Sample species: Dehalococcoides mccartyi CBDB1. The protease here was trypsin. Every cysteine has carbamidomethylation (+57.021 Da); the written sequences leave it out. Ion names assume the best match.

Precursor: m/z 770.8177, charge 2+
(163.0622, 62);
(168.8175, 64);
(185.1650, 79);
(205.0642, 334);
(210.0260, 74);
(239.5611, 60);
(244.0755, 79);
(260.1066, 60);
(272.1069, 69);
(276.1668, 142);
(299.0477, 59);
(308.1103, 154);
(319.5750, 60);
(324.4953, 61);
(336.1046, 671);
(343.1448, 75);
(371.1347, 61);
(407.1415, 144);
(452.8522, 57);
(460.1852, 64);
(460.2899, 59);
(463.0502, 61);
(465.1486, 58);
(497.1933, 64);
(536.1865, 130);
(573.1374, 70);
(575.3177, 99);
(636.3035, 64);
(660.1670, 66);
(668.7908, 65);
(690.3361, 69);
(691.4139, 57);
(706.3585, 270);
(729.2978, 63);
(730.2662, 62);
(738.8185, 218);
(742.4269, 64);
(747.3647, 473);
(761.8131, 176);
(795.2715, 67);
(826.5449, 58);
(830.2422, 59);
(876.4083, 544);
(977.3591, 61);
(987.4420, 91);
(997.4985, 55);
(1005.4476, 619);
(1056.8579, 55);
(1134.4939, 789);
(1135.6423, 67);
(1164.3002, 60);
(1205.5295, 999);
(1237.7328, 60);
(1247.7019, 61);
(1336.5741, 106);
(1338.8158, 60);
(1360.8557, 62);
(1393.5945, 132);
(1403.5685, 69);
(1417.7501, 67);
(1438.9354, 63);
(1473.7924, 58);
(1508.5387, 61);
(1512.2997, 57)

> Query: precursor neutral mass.
The neutral mass is 1539.621 Da, from (m/z − 1.00728) × 2.

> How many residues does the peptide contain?
The peptide has 14 residues.

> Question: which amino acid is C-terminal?
R (arginine).

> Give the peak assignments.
{"b2": 205.0642, "internal-GMA": 260.1066, "b3-CH4SO": 272.1069, "y2": 276.1668, "a3": 308.1103, "b3": 336.1046, "b4-CH4SO": 343.1448, "b4": 407.1415, "y4": 460.2899, "b5": 536.1865, "y5": 575.3177, "y12++": 668.7908, "y6": 690.3361, "precursor-CH4SO++": 738.8185, "y7": 747.3647, "precursor-H2O++": 761.8131, "y8": 876.4083, "y9-H2O": 987.4420, "y9": 1005.4476, "y10": 1134.4939, "y11": 1205.5295, "y12": 1336.5741, "y13": 1393.5945}

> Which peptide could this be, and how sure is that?
M(ox)GMAEEEGDDAITR
Chance of being right: 0.99
Alternative assignments: n/a

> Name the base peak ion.
The m/z 1205.5295 peak is y11, meaning the last 11 residues (AEEEGDDAITR), charge 1+.

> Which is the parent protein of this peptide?
Cell division protein FtsZ (ftsZ-1, Q3Z9K9), residues 318 to 331.